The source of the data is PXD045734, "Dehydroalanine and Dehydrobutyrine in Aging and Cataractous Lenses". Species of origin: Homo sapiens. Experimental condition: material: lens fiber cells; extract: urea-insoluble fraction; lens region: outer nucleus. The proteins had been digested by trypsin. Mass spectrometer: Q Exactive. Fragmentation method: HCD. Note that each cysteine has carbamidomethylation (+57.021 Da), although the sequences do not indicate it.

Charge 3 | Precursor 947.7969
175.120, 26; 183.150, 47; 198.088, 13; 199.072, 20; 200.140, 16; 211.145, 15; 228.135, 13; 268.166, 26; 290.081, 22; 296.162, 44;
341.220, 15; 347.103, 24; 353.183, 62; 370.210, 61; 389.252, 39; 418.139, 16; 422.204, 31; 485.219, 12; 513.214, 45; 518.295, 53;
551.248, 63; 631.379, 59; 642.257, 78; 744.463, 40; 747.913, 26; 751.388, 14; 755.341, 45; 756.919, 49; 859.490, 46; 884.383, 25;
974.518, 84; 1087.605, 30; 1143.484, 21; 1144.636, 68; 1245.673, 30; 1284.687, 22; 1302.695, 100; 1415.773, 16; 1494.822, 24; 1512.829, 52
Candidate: (pyro)-QLAGCELEQMDAPIGTGLDDILETIR (prob. 0.99)
Formula: C120H197N31O44S2 | Error: +4.1 ppm | Bond coverage: 19 of 25 | Protein: Phakinin (BFSP2, Q13515) | Organism: Homo sapiens | Precursor neutral mass: 2840.369 Da
Identified fragments:
- y(1), 175.12
- internal PI-28, 183.15
- internal PI, 211.15
- a(3), 268.17
- internal CE, 290.08
- b(3), 296.16
- internal GCE, 347.10
- b(4), 353.18
- y(3), 389.25
- internal AGCE, 418.14
- a(5), 485.22
- b(5), 513.21
- y(4), 518.30
- y(5), 631.38
- b(6), 642.26
- y(6), 744.46
- y(14)-18(2+), 747.91
- b(7), 755.34
- y(14)(2+), 756.92
- y(7), 859.49
- b(8), 884.38
- y(8), 974.52
- y(9), 1087.61
- b(10), 1143.48
- y(11), 1245.67
- y(12)-18, 1284.69
- y(12), 1302.70
- y(13), 1415.77
- y(14)-18, 1494.82
- y(14), 1512.83